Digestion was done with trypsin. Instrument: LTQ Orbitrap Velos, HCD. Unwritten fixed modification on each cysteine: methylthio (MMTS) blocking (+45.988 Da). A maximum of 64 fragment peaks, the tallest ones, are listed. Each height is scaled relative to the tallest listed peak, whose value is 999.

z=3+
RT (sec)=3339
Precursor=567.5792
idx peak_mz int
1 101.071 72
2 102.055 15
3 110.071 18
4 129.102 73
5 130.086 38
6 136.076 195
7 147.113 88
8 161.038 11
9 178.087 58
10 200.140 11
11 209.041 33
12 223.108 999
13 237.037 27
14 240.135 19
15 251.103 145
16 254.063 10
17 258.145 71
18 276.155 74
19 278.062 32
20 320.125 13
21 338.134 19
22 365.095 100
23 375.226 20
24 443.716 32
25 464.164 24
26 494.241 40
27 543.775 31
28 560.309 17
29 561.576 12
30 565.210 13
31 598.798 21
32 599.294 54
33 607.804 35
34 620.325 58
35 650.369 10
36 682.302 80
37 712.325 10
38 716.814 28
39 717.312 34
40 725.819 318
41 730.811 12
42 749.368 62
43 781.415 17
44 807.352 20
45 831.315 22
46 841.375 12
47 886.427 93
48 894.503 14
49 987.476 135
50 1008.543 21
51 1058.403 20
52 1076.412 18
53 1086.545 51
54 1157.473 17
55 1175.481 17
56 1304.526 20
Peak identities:
147.113: y1 +K
276.155: y2 +E
375.226: y3 +V
620.325: y6 +GST
749.368: y7 +E
886.427: y8 +H
443.716: y8^2
987.476: y9 +T
494.241: y9^2
1086.545: y10 +V
543.775: y10^2
607.804: y11^2 +Q
682.302: y12^2 +C
725.819: y13^2 +S
807.352: y14^2 +Y
251.103: b2 +SY
338.134: b3 +S
129.102: y1-H2O
130.086: y1-NH3
258.145: y2-H2O
598.798: y11-H2O^2
599.294: y11-NH3^2
716.814: y13-H2O^2
717.312: y13-NH3^2
320.125: b3-H2O
223.108: a2
561.576: parent-H2O^3
209.041: internal SC-CO
237.037: internal SC
278.062: internal CQ
365.095: internal SCQ
464.164: internal SCQV
101.071: Q immonium
102.055: E immonium
110.071: H immonium
136.076: Y immonium
Putative peptide: SYSCQVTHEGSTVEK, very high
Mods: only the fixed ones
Mass error: -1.4 ppm
Intensity explained: 90%
Bond coverage: 12 of 14
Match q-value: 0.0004
Neutral mass: 1699.716 Da
Order not fixed by the main ion series: G10-T12